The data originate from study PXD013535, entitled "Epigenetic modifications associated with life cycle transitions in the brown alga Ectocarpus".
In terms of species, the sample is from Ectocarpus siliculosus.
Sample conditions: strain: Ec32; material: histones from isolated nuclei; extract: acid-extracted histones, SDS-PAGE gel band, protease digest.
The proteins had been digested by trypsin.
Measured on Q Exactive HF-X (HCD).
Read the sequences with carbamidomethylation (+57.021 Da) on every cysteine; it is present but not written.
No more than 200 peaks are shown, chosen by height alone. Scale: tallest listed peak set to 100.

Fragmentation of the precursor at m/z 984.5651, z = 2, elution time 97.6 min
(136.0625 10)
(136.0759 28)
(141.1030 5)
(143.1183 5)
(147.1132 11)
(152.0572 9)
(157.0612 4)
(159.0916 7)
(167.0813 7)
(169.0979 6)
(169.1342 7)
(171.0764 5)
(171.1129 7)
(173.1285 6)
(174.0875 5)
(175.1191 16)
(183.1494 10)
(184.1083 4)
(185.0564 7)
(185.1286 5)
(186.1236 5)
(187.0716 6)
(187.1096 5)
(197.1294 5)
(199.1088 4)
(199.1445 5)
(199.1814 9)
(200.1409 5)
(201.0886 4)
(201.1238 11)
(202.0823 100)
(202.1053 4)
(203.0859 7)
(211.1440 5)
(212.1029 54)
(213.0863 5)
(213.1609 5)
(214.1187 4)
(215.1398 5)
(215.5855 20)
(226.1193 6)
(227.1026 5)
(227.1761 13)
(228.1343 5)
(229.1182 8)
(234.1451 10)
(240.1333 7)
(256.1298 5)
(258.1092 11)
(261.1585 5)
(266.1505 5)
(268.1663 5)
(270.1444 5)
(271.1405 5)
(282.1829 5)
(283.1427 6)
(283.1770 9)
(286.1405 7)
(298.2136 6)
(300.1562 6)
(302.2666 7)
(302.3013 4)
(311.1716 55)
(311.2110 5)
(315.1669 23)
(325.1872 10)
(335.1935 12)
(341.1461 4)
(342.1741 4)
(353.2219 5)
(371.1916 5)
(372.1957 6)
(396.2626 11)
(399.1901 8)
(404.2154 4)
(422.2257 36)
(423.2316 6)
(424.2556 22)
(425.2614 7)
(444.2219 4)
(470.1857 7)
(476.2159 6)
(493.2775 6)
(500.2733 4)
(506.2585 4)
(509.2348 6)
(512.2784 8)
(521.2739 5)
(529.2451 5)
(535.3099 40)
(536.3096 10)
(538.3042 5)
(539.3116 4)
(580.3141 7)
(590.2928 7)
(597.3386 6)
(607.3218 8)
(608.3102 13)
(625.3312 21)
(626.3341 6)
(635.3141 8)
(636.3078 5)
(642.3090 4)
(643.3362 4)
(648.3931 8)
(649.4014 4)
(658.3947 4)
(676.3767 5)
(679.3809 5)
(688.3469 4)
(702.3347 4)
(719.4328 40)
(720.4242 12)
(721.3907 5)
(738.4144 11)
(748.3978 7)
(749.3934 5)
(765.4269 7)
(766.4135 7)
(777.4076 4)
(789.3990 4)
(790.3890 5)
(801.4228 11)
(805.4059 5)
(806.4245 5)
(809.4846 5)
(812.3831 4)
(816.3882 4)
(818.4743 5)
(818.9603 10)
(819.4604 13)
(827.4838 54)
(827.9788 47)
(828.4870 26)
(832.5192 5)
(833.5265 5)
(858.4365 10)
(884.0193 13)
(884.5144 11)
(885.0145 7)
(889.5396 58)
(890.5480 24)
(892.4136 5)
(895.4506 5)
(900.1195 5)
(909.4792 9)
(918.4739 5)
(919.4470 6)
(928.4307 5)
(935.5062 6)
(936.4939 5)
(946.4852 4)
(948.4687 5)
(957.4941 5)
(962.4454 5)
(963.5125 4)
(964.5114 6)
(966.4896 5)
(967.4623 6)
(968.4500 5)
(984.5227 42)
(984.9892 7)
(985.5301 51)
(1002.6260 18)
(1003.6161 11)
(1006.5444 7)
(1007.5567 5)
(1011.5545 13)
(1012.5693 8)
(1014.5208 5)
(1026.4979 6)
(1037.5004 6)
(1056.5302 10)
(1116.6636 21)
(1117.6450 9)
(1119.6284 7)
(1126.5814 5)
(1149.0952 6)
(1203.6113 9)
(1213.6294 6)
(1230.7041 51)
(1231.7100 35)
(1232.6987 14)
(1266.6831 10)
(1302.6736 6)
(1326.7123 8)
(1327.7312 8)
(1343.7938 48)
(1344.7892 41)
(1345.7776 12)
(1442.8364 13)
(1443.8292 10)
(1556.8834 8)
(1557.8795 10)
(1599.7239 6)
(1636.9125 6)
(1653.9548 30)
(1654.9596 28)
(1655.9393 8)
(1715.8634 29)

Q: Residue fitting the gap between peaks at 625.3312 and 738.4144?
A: The gap equals 113.0832 and corresponds to leucine or isoleucine (L/I), which has a residue mass of 113.0841.

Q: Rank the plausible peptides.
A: SNLPNVLNNLGIAILSTSK (confident)

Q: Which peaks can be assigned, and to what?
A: 143.1183 -> internal-LG-CO; 147.1132 -> y1; 171.1129 -> internal-LG; 173.1285 -> internal-LS-CO; 174.0875 -> a2; 183.1494 -> internal-LP-CO; 184.1083 -> internal-PN-CO; 185.0564 -> b2-NH3; 185.1286 -> internal-IA; 186.1236 -> internal-NV-CO; 199.1814 -> internal-IL-CO; 200.1409 -> internal-NL-CO; 201.1238 -> internal-LS; 202.0823 -> b2; 203.0859 -> b2 isotope; 211.1440 -> internal-LP; 212.1029 -> internal-PN; 213.1609 -> internal-VL; 214.1187 -> internal-NV; 227.1761 -> internal-IL; 228.1343 -> internal-NL; 234.1451 -> y2; 298.2136 -> internal-IAI; 311.1716 -> internal-PNV; 315.1669 -> b3; 325.1872 -> internal-NLP; 335.1935 -> y3; 404.2154 -> y4-H2O; 422.2257 -> y4; 423.2316 -> y4 isotope; 424.2556 -> internal-LPNV; 425.2614 -> internal-LPNV isotope; 509.2348 -> b5-NH3; 535.3099 -> y5; 536.3096 -> y5 isotope; 597.3386 -> a6; 607.3218 -> b6-H2O; 608.3102 -> b6-NH3; 625.3312 -> b6; 626.3341 -> b6 isotope; 648.3931 -> y6; 649.4014 -> y6 isotope; 719.4328 -> y7; 721.3907 -> b7-NH3; 738.4144 -> b7; 818.4743 -> y16-H2O++; 818.9603 -> y16-NH3++; 819.4604 -> y16-NH3++ isotope; 827.4838 -> y16++; 827.9788 -> y16++ isotope; 828.4870 -> y16++ 2nd isotope; 832.5192 -> y8; 833.5265 -> y8 isotope; 884.0193 -> y17++; 884.5144 -> y17++ isotope; 885.0145 -> y17++ 2nd isotope; 889.5396 -> y9; 890.5480 -> y9 isotope; 1002.6260 -> y10; 1116.6636 -> y11; 1230.7041 -> y12; 1231.7100 -> y12 isotope; 1343.7938 -> y13; 1344.7892 -> y13 isotope; 1653.9548 -> y16; 1654.9596 -> y16 isotope

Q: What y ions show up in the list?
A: y1, y2, y3, y4, y5, y6, y7, y8, y9, y10, y11, y12, y13, y16 and y17.

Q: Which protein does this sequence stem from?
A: 30S ribosomal protein S8 (rps8, D1J739), residues 92 to 110.